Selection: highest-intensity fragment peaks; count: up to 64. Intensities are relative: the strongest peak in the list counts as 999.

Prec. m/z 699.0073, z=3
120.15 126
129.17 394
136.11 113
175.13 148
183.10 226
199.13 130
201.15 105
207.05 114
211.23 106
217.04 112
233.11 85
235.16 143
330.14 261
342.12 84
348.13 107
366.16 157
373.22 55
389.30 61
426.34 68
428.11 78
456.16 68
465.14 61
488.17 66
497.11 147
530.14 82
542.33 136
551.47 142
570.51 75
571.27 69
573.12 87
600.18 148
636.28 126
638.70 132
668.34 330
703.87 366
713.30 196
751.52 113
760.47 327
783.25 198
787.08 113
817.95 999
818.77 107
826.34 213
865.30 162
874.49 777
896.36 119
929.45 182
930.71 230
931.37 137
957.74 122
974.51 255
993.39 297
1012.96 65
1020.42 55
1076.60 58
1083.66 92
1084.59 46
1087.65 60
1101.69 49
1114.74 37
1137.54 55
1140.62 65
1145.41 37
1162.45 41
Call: FSLIDLAGNERGADTSSADR - 99%
Matched intensity: 45%; Bonds covered: 8 of 19; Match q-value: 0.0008; Protein match: Kinesin-like protein KIF2A (Kif2a, P28740); Species: Mus musculus; Observed mass: 2094.000 Da; Order not shown by the fragments: D5-L6, G8-D14, T15-D19
Annotation:
y(16)++: 817.95
y(17)++: 874.49
y(14)++: 703.87
y(13)++: 668.34
b(7) or y(15)++: 760.47
b(3)-H2O: 330.14
y(19)++: 974.51
y(1): 175.13
b(2): 235.16
b(9) or y(18)++: 931.37
immonium F: 120.15
y(6): 636.28
a(2): 207.05
y(7) or y(15)-H2O++: 751.52
b(2)-H2O: 217.04
b(3): 348.13

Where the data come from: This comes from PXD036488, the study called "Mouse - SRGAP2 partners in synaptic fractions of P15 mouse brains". The origin of the sample is Mus musculus. The study identifies proteins that form complexes with SRGAP2 in developing synapses. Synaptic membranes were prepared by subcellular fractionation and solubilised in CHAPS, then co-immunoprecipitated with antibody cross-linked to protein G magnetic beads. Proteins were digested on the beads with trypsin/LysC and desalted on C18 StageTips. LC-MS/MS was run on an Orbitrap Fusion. Sample details: strain: Swiss; material: brain synaptic membrane fraction; time: postnatal day 15; extract: co-immunoprecipitation, on-bead tryptic digest. The protease used was trypsin. Fragmentation was carried out by HCD, with Orbitrap Fusion as the instrument. Expect fragment mass errors of up to 0.5 m/z.